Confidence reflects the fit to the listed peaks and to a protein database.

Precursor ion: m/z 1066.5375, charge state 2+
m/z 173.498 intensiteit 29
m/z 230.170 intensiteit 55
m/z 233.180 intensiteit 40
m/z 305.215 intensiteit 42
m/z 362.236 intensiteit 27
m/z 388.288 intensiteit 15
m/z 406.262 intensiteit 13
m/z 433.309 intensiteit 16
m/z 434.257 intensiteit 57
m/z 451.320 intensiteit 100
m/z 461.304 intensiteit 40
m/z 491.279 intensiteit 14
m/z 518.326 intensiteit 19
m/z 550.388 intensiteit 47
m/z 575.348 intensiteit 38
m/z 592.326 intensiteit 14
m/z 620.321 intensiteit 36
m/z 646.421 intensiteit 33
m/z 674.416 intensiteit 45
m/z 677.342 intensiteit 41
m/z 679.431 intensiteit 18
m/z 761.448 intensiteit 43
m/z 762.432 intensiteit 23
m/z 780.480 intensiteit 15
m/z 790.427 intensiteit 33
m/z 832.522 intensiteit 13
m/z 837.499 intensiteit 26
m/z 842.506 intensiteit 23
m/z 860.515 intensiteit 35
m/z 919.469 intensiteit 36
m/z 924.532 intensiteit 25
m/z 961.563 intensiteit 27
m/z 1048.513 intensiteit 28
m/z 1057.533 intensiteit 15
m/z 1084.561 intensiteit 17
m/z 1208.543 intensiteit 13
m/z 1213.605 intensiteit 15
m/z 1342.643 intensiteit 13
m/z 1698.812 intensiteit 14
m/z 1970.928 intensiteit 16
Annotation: {"305.215": "tag ion", "406.262": "a1", "433.309": "y1-H2O", "434.257": "b1", "451.320": "y1", "491.279": "b2", "550.388": "y2", "592.326": "a3", "620.321": "b3", "677.342": "b4", "679.431": "y3", "762.432": "a5", "780.480": "y4", "790.427": "b5", "837.499": "y5", "919.469": "b6", "924.532": "y6", "1048.513": "b7", "1057.533": "precursor-H2O 2+", "1084.561": "y7", "1208.543": "b8", "1213.605": "y8", "1342.643": "y9", "1698.812": "y13"}
ID: (+304.21)-EGEGIEEC(+57.02)SGTEVK(+304.21)
Conf.: 99%
Not ruled out: none found
Chemical formula: C76[13C]14H148N18[15N]4O34S
Theoretical neutral mass: 2131.0600 Da
Precursor error: +0.2 ppm
Bonds covered: 13 of 13
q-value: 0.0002
Source protein: Protein 4.1 (Epb41, A6ISR5)
Taxon: Rattus norvegicus
Neutral mass: 2131.060 Da
Order not shown by the fragments: none

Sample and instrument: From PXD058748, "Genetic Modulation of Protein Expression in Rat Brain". Sample origin: Rattus norvegicus. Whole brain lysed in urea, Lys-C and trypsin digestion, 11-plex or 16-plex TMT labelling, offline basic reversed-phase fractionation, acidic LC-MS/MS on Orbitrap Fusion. Sample details: material: whole brain. enzyme=trypsin. Precursors were fragmented using HCD; instrument: Orbitrap Fusion.